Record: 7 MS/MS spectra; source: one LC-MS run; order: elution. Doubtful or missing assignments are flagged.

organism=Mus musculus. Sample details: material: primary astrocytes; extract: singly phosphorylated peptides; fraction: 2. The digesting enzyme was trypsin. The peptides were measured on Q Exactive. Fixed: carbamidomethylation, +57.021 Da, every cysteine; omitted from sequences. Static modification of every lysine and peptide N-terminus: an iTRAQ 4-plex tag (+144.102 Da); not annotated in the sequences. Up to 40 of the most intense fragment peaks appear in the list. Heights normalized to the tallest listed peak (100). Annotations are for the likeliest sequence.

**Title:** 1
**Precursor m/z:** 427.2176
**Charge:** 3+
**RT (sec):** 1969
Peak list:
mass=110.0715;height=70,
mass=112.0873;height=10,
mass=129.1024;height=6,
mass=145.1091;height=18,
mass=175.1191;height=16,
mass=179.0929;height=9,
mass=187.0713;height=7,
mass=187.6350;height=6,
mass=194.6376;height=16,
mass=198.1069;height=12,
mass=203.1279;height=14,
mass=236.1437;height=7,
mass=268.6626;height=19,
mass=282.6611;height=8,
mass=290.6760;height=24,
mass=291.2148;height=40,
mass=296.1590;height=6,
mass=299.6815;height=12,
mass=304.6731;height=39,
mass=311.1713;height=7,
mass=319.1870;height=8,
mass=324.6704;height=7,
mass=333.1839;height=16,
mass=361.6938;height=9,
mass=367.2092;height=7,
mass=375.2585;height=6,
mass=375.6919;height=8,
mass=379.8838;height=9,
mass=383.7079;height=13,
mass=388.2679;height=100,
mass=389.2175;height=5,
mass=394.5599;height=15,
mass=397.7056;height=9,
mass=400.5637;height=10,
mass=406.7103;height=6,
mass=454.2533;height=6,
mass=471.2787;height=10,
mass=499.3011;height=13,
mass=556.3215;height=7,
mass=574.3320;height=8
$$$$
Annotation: y1 +K at 291.2148, y2 +P at 388.2679, y2++ at 194.6376, y4 +GE at 574.3320, y3-H2O at 499.3011, y4-H2O at 556.3215, b3-H3PO4 at 471.2787, b3-H3PO4++ at 236.1437, b4-H3PO4++ at 304.6731, b5-H3PO4++ at 333.1839, b6-H3PO4++ at 397.7056, prec-H3PO4+++ at 394.5599, internal-GE at 187.0713, H immonium at 110.0715, R-NH3 immonium at 112.0873, cleaved tag at 145.1091
Top candidate: RTS[+79.9663]HGEPK (medium); alternatively RT[+79.9663]SHGEPK (very low)
Localization is not certain.
Taxon: Mus musculus

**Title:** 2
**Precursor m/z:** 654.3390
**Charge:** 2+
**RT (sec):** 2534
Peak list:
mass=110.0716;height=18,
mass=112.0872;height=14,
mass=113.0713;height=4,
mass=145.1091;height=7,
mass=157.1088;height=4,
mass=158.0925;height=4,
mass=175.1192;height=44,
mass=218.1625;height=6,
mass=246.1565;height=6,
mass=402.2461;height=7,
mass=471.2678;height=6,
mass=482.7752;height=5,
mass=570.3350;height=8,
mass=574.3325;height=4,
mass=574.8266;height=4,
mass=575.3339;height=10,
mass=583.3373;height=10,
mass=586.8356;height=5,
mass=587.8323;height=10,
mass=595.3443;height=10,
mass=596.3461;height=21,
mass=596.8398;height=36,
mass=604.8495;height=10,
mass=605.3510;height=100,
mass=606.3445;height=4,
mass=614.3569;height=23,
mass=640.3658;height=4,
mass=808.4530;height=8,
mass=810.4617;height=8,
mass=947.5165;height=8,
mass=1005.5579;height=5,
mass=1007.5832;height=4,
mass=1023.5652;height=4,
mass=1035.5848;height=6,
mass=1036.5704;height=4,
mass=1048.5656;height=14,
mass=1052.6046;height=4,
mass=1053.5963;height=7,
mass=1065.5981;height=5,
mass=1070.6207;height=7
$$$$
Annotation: y1 +R at 175.1192, y3 +VQ at 402.2461, b1 +T at 246.1565, b4 +HTR at 640.3658, y1-H2O at 157.1088, y1-NH3 at 158.0925, y4-H3PO4 at 471.2678, y5-H3PO4 at 570.3350, y8-H3PO4++ at 482.7752, b6-H3PO4 at 808.4530, b8-H3PO4 at 1035.5848, a1 at 218.1625, prec-H3PO4++ at 605.3510, H immonium at 110.0716, R-NH3 immonium at 112.0872, cleaved tag at 145.1091
Top candidate: THTRVS[+79.9663]VQR (high)
PTMs: phosphorylation on S6
Calculated monoisotopic mass: 1306.6629 Da
Taxon: Mus musculus
Residues whose order the peaks leave open: H2-R4, V5-S6, V7-Q8

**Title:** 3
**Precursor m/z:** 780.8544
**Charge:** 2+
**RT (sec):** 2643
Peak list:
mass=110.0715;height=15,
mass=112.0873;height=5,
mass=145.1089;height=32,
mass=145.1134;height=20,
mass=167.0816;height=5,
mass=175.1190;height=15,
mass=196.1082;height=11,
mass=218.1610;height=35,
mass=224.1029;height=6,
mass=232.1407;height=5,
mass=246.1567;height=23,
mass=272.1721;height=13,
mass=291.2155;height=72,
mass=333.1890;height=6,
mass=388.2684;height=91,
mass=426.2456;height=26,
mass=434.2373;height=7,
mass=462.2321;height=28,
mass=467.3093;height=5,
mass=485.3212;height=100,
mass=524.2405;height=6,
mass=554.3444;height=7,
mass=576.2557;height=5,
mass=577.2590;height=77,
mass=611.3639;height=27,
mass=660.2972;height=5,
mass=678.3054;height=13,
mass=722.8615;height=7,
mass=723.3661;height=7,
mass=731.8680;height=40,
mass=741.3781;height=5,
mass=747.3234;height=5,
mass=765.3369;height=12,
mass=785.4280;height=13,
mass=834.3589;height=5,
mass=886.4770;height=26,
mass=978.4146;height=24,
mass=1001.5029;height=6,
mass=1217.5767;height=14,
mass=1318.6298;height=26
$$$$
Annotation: y1 +K at 291.2155, y2 +P at 388.2684, y3 +P at 485.3212, b1 +T at 246.1567, b2 +S at 333.1890, b3 +E at 462.2321, b4 +D at 577.2590, b5 +T at 678.3054, b6 +S at 765.3369, y3-H2O at 467.3093, y4-H3PO4 at 554.3444, y5-H3PO4 at 611.3639, y7-H3PO4 at 785.4280, y8-H3PO4 at 886.4770, y9-H3PO4 at 1001.5029, y11-H3PO4 at 1217.5767, b5-H2O at 660.2972, b6-H2O at 747.3234, b7-H2O at 834.3589, b9-H3PO4 at 978.4146, a1 at 218.1610, a3 at 434.2373, prec-H3PO4++ at 731.8680, cleaved tag at 145.1089
Top candidate: TSEDTSSGS[+79.9663]PPK (high)
PTMs: phosphorylation on S9
Calculated monoisotopic mass: 1559.6960 Da
Taxon: Mus musculus
Residues whose order the peaks leave open: S7-S9

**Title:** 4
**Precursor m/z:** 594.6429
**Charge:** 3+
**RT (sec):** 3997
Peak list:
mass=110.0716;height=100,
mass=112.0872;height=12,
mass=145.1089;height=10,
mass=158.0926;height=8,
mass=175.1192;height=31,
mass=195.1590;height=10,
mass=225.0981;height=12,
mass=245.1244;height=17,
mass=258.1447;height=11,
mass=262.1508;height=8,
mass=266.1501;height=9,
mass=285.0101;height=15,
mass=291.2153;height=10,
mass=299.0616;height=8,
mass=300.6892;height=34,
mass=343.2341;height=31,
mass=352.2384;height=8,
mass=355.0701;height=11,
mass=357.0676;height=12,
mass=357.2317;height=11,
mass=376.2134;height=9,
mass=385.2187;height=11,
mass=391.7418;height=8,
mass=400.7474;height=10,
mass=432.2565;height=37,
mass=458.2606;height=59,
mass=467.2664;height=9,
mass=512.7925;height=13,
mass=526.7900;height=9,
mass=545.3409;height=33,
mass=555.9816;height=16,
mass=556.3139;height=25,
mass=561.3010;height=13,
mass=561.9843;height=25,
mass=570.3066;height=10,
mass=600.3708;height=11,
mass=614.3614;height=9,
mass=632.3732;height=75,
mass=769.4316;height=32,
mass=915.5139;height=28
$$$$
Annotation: y1 +R at 175.1192, y2 +S at 262.1508, y4 +GI at 432.2565, y5 +L at 545.3409, y6 +S at 632.3732, y7 +H at 769.4316, y7++ at 385.2187, y1-NH3 at 158.0926, y2-NH3 at 245.1244, y6-H2O at 614.3614, y7-H2O++ at 376.2134, b3-H3PO4 at 600.3708, b3-H3PO4++ at 300.6892, b4-H3PO4++ at 357.2317, b5-H3PO4++ at 400.7474, b6-H3PO4 at 915.5139, b6-H3PO4++ at 458.2606, b7-H3PO4++ at 526.7900, b8-H3PO4++ at 570.3066, prec-H3PO4+++ at 561.9843, internal-HS at 225.0981, internal-SLG at 258.1447, H immonium at 110.0716, R-NH3 immonium at 112.0872, cleaved tag at 145.1089
Top candidate: KNS[+79.9663]LSDHSLGISR (high)
PTMs: phosphorylation on S3
Calculated monoisotopic mass: 1780.9076 Da
Taxon: Mus musculus
Residues whose order the peaks leave open: K1-D6, G10-I11

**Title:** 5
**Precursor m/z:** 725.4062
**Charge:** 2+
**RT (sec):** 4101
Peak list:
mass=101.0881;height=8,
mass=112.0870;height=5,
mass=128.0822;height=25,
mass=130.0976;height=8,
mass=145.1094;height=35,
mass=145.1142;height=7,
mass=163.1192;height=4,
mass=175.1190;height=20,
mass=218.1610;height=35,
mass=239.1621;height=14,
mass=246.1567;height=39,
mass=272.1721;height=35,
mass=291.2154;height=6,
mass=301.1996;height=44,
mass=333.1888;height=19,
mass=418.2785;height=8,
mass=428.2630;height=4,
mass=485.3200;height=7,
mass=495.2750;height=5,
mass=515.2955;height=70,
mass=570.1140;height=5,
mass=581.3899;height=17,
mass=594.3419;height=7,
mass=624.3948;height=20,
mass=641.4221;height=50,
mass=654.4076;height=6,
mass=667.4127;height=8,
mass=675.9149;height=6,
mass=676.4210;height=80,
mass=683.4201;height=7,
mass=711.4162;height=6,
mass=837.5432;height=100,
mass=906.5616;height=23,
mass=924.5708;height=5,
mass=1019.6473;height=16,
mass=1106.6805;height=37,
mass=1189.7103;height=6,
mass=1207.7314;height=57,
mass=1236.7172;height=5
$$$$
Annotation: y1 +R at 175.1190, y2 +P at 272.1721, y4 +PK at 641.4221, y6 +PV at 837.5432, b1 +T at 246.1567, b2 +S at 333.1888, y4-NH3 at 624.3948, y7-H3PO4 at 906.5616, y8-H3PO4 at 1019.6473, y9-H3PO4 at 1106.6805, b3-H2O at 428.2630, b4-H3PO4 at 515.2955, b6-H3PO4 at 711.4162, a1 at 218.1610, a3 at 418.2785, prec-H3PO4++ at 676.4210, R-NH3 immonium at 112.0870, cleaved tag at 145.1094
Top candidate: TSLS[+79.9663]PVPKPR (high)
PTMs: phosphorylation on S4
Calculated monoisotopic mass: 1448.7996 Da
Taxon: Mus musculus
Residues whose order the peaks leave open: L3-S4, P5-V6, P7-K8

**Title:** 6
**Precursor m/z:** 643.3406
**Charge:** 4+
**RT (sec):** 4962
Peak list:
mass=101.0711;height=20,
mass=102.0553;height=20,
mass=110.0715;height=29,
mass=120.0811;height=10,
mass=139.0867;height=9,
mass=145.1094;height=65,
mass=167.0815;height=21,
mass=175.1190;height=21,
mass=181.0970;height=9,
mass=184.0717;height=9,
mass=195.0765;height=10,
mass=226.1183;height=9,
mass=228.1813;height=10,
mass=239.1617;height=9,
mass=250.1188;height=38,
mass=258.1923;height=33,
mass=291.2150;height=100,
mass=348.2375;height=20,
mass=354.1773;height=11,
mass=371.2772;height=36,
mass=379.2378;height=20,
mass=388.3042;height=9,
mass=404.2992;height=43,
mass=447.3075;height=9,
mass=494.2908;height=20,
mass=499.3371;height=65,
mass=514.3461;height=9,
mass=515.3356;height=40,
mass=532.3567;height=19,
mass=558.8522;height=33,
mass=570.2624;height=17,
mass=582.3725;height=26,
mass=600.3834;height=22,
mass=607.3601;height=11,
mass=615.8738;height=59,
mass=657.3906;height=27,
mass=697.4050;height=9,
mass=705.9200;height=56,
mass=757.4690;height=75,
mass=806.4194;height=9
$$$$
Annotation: y1 +K at 291.2150, y2 +I at 404.2992, y3 +Q at 532.3567, y5 +PQ at 757.4690, y5++ at 379.2378, y6++ +K at 515.3356, y7++ +S at 558.8522, y8++ +N at 615.8738, b1 +L at 258.1923, b2 +L at 371.2772, b3 +Q at 499.3371, b4 +T at 600.3834, y3-H2O at 514.3461, y8-NH3++ at 607.3601, b4-H2O at 582.3725, internal-PQ at 226.1183, internal-PQQ at 354.1773, Q immonium at 101.0711, cleaved tag at 145.1094
Top candidate: LLQTTNNS[+79.9663]PM[+15.9949]NSKPQQIK (fairly high); alternatively LLQTT[+79.9663]NNSPM[+15.9949]NSKPQQIK (very low)
Localization is not certain.
PTMs: phosphorylation on S8 and oxidation on M10
Calculated monoisotopic mass: 2569.3301 Da
Taxon: Mus musculus
Residues whose order the peaks leave open: T5-M10, P14-Q15

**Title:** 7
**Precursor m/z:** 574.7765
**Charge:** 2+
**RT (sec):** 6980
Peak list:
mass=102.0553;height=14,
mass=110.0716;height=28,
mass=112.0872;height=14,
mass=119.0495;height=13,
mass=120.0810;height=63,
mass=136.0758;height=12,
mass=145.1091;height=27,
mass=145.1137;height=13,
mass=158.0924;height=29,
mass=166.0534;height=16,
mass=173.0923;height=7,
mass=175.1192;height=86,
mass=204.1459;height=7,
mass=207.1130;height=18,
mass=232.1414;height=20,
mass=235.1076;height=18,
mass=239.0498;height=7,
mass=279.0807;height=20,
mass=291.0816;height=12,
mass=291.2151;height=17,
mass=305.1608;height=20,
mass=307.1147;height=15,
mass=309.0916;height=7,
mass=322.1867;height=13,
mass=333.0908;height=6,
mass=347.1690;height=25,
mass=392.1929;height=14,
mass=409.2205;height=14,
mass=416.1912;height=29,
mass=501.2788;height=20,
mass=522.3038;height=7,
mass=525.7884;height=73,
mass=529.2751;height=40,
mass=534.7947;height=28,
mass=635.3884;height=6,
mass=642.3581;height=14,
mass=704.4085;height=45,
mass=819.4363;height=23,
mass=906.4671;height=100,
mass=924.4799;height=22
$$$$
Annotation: y1 +R at 175.1192, y2 +F at 322.1867, y3 +S at 409.2205, y4 +L at 522.3038, y5 +L at 635.3884, b1 +S at 232.1414, b2 +D at 347.1690, y1-NH3 at 158.0924, y2-NH3 at 305.1608, y3-NH3 at 392.1929, y6-H3PO4 at 704.4085, y7-H3PO4 at 819.4363, b3-H3PO4 at 416.1912, b4-H3PO4 at 529.2751, b5-H3PO4 at 642.3581, a1 at 204.1459, prec-H3PO4++ at 525.7884, internal-SF-CO at 207.1130, internal-SF at 235.1076, R-NH3 immonium at 112.0872, F immonium at 120.0810, cleaved tag at 145.1091
Top candidate: SDS[+79.9663]LLSFR (high)
PTMs: phosphorylation on S3
Calculated monoisotopic mass: 1147.5396 Da
Taxon: Mus musculus
Residues whose order the peaks leave open: none